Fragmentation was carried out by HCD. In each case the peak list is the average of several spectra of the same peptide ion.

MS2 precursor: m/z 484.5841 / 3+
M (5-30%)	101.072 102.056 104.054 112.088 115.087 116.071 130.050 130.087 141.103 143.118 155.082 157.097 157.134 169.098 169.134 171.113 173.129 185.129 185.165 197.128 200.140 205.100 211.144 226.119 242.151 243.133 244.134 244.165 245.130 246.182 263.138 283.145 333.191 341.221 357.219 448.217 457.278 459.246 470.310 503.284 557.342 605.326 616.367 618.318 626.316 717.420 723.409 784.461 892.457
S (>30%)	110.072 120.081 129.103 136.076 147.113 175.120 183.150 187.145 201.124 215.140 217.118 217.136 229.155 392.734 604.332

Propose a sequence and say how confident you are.
TINDYGALTEQVK (99%)

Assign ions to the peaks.
101.072 imm Q, 102.056 imm E, 129.103 y1-18, 130.087 y1-17, 136.076 imm Y, 147.113 y1, 187.145 a2, 197.128 b2-18, 215.140 b2, 229.155 y2-17, 242.151 int(GAL), 246.182 y2, 503.284 y4, 604.332 y5, 605.326 y5+i, 717.420 y6

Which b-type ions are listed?
b2.